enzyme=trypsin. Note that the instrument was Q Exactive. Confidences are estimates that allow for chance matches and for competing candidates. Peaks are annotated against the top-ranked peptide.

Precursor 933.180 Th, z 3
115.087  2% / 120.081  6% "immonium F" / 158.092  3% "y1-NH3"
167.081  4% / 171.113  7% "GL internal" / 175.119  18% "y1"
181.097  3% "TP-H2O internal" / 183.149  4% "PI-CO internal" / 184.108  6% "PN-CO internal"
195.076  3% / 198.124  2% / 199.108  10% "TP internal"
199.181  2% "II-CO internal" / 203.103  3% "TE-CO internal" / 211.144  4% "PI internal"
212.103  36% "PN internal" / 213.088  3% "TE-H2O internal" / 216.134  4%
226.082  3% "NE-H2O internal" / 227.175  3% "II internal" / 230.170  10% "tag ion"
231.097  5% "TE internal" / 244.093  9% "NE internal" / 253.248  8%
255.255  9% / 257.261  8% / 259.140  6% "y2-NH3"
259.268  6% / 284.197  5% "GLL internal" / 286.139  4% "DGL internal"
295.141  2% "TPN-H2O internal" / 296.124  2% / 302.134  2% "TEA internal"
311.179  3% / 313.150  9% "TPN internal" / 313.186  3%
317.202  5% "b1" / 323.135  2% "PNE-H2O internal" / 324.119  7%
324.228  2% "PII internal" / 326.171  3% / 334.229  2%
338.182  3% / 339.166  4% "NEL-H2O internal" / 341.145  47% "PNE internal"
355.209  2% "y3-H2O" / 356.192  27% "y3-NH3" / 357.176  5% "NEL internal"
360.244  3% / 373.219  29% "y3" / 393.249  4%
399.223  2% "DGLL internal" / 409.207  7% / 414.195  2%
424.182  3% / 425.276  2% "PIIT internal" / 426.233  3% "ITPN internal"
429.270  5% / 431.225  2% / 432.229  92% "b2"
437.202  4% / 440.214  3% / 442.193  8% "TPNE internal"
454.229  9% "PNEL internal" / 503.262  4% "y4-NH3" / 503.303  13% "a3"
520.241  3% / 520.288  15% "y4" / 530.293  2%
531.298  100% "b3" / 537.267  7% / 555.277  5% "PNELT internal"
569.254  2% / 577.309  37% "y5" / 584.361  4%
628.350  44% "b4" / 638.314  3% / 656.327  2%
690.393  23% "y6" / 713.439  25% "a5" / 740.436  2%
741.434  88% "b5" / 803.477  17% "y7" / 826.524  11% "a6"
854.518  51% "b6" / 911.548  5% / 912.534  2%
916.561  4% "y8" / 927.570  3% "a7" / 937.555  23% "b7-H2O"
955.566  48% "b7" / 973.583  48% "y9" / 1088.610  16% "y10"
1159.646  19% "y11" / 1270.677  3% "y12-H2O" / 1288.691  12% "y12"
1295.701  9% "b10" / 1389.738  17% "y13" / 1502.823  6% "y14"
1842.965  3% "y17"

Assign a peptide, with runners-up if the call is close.
[+229.1629]-SDVPIITPNELTEADGLLLGFPTR
Certainty: confident, 99%